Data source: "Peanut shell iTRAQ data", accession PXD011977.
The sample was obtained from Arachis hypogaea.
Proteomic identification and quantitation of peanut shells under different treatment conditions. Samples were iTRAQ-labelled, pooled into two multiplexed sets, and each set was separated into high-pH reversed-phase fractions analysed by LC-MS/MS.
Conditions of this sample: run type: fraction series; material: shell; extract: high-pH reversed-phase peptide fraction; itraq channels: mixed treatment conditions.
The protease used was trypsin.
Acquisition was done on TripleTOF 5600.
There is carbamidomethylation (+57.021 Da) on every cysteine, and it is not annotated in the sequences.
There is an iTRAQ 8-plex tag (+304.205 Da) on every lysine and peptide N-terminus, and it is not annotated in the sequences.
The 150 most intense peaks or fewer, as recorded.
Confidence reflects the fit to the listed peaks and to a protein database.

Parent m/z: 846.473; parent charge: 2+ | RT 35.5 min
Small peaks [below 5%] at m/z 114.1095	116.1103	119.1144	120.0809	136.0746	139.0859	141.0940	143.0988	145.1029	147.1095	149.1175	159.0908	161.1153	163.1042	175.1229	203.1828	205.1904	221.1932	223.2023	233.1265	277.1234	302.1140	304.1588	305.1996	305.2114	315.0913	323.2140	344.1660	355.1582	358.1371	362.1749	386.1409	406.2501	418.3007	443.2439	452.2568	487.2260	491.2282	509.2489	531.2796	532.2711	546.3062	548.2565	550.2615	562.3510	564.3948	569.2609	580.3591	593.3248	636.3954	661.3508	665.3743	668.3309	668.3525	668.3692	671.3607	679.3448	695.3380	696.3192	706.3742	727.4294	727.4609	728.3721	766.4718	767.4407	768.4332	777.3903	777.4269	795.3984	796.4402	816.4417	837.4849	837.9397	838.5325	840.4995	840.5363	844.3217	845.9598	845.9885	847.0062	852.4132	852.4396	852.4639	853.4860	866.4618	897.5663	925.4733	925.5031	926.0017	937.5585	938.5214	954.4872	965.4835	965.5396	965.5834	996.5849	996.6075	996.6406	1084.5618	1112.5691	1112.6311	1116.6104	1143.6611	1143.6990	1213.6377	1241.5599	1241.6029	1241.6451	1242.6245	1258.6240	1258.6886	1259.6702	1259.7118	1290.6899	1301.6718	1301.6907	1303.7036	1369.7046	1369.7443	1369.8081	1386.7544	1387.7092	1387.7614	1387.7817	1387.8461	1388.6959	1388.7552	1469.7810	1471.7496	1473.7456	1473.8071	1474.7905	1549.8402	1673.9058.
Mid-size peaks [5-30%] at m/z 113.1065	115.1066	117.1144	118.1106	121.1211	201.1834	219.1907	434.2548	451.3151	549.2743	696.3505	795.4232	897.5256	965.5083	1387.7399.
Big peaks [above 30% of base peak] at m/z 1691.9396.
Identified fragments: 451.3151 y1; 580.3591 y2; 727.4294 y3; 840.4995 y4; 897.5256 y5; 996.6075 y6; 1143.6611 y7; 1258.6886 y8; 434.2548 b1; 549.2743 b2; 696.3505 b3; 795.4232 b4; 852.4396 b5; 965.5396 b6; 1241.6451 b8; 562.3510 y2-H2O; 531.2796 b2-H2O; 668.3525 a3; 1213.6377 a8; 837.4849 prec-H2O^2; 1691.9396 prec; 305.2114 cleaved tag; 113.1065 reporter ion; 114.1095 reporter ion; 115.1066 reporter ion; 116.1103 reporter ion; 117.1144 reporter ion; 118.1106 reporter ion; 119.1144 reporter ion; 121.1211 reporter ion
Plausible peptides:
- EDFVGLFEK, firm
PTMs: only the fixed ones; Formula: C65[13C]14H122N16[15N]2O22; Matched intensity: 55%; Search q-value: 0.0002; Measured neutral mass: 1690.931 Da